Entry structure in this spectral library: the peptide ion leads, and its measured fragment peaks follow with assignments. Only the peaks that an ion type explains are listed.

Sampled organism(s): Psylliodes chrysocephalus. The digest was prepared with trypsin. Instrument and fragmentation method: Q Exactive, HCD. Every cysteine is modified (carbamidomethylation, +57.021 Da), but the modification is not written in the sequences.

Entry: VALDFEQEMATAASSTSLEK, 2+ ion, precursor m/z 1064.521
147.113 287 y1
171.113 469 b2
258.145 316 y2-H2O
276.156 442 y2
284.198 158 b3
300.156 258 internal-ALD
376.187 114 internal-LDF
389.240 118 y3
392.143 138 internal-DFE
399.224 415 b4
405.176 94 internal-FEQ
447.222 172 internal-ALDF
476.274 231 y4
505.232 92 internal-LDFE
518.300 197 a5
546.292 149 b5
577.322 188 y5
664.351 279 y6
675.339 251 b6
751.385 602 y7
803.399 119 b7
822.421 697 y8
893.460 752 y9
914.426 92 b8-H2O
932.440 293 b8
994.506 999 y10
1134.524 95 b10
1178.572 97 y12-H2O
1196.585 980 y12
1325.627 690 y13
1435.668 120 y14-H2O
1436.666 299 y14-NH3
1453.685 596 y14
1564.716 106 y15-H2O
1582.729 459 y15
1729.794 229 y16
1844.815 185 y17
Confidence: 90%